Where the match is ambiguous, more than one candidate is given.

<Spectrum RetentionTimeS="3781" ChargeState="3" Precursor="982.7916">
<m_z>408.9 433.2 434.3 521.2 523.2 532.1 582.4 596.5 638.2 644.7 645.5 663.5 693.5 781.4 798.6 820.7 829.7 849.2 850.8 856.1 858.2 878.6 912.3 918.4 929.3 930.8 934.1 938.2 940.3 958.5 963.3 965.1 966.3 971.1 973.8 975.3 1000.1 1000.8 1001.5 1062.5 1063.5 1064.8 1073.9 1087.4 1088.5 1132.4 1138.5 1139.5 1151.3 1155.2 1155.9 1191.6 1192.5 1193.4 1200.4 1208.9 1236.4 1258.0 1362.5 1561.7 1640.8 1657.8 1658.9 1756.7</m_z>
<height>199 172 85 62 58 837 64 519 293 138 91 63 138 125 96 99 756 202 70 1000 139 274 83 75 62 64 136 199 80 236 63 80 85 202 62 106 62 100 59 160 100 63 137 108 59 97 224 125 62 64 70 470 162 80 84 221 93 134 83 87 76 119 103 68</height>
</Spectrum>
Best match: [+229.1629]-K[+229.1629]NDMDEPPPLDYGS[+79.9663]GEDDGK[+229.1629]
Confidence in the match: 0.99
Runners-up: none close
Modified residues: a TMT 6/10/11-plex tag on the N-terminus, a TMT 6/10/11-plex tag on K1, phosphorylation on S14 and a TMT 6/10/11-plex tag on K20
Elemental formula: C114[13C]12H196N26[15N]3O47PS
Monoisotopic mass: 2945.3610 Da
Mass error: -2.7 ppm
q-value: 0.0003
Protein match: Chromodomain-helicase-DNA-binding protein 3 (CHD3, Q12873)
Location: 584-603
Stretches of unproven order: K1-D3, M4-D5, P9-L10, Y12-G13, G15-E16, G19-K20
Fragment ions: {"b3^2": 408.9, "y2": 433.2, "b5^2": 532.1, "b6^2": 596.5, "b7^2": 644.7, "y4": 663.5, "b8^2": 693.5, "y12^2": 781.4, "b10^2": 798.6, "y13^2": 829.7, "y6": 849.2, "b11^2": 856.1, "y14^2": 878.6, "y7-H3PO4": 918.4, "y15-H2O^2": 934.1, "b13^2": 966.3, "y16^2 or b14-H3PO4^2": 1000.8, "b5": 1062.5, "b5 13C": 1063.5, "y9-H3PO4": 1138.5, "y9-H3PO4 13C": 1139.5, "b17-H3PO4^2": 1151.3, "b6": 1191.6, "b6 13C": 1192.5, "b17^2": 1200.4, "b18-H3PO4^2": 1208.9, "y9": 1236.4, "b18^2": 1258.0, "y12": 1561.7, "y13-H2O": 1640.8, "y14-H3PO4": 1657.8, "y14-H3PO4 13C": 1658.9}

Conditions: The sample was sourced from Homo sapiens. Recorded for this sample: strain: HEK293T; material: cells; extract: phosphopeptide enrichment (Fe-NTA); fraction: 4. enzyme=trypsin. Spectra were acquired by CID fragmentation; the instrument was Orbitrap Fusion Lumos. Low-resolution MS/MS; allow 0.5 m/z on fragment masses.